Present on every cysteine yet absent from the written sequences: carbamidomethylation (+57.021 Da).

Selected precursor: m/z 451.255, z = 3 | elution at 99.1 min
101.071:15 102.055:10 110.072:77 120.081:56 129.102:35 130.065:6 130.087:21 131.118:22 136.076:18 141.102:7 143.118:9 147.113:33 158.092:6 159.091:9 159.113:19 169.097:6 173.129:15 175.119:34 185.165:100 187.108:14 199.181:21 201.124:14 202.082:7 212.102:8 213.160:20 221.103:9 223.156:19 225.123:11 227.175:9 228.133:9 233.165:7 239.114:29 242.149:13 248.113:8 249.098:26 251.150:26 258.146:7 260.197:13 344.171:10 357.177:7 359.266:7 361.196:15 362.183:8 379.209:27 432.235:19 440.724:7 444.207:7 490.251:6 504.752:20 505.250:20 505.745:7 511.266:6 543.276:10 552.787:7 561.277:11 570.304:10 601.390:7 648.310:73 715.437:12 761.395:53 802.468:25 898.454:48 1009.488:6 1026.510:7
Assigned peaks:
185.165  a2
110.072  imm(H)
648.310  y5
761.395  y6
898.454  y7
175.119  y1
379.209  int LQH
251.150  int HL
199.181  int IL-CO
505.250  y8-NH3++
213.160  b2
504.752  y8-H2O++
223.156  int HL-CO
432.235  y3
173.129  int LS-CO
101.071  imm(Q)
361.196  y2
201.124  int LS
242.149  int LQ
561.277  y4
344.171  y2-NH3
570.304  y9++
102.055  imm(E)
227.175  int IL
159.091  imm(W)
440.724  y7-H2O++
1026.510  y8
158.092  y1-NH3
1009.488  y8-NH3
Sequences that fit:
  VILQHLSEAWR, almost certain, 99%
Elemental formula: C62H98N18O16; Intensity explained: 59%; Bond coverage: 9 of 10; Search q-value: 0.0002; Taxon: Caenorhabditis elegans; Precursor neutral mass: 1350.743 Da; Order taken from the database: V1-I2

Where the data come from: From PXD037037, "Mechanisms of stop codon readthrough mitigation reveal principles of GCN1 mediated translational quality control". Species listed for the study: Caenorhabditis elegans and Homo sapiens. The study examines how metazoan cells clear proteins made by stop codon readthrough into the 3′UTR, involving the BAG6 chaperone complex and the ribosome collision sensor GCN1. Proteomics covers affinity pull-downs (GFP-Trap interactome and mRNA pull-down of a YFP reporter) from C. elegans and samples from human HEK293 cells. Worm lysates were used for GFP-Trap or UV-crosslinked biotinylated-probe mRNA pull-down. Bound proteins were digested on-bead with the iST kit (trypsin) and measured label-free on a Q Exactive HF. Digestion of the proteins employed trypsin. Mass spectrometer Q Exactive HF, fragmentation HCD.